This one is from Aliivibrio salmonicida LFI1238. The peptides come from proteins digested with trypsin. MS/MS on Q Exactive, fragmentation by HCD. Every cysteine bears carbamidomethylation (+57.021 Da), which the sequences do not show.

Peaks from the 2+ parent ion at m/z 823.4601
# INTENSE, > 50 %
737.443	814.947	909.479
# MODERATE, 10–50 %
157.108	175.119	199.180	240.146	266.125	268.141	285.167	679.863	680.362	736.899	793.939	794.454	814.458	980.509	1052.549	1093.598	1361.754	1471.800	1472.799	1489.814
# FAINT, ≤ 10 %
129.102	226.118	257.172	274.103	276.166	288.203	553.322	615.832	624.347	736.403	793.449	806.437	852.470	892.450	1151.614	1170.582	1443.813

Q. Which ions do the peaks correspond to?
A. 157.108 -> y1-H2O+, 175.119 -> y1+, 226.118 -> int QP, 257.172 -> a2+, 266.125 -> int HQ, 268.141 -> b2-NH3+, 285.167 -> b2+, 288.203 -> y2+, 553.322 -> y4+, 615.832 -> b11++, 679.863 -> b12++, 680.362 -> b12++ isotope, 736.403 -> b13++, 736.899 -> y13-NH3++, 737.443 -> y6+, 794.454 -> b7+, 814.458 -> p-H2O++, 814.947 -> p-NH3++, 852.470 -> y7+, 892.450 -> b8-NH3+, 909.479 -> b8+, 980.509 -> b9+, 1052.549 -> y9+, 1093.598 -> b10+, 1151.614 -> y10+, 1361.754 -> y12+, 1443.813 -> a13+, 1471.800 -> b13+, 1472.799 -> b13+ isotope, 1489.814 -> y13+

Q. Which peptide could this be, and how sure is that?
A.
  RQPLVAEDAIHQIR | firm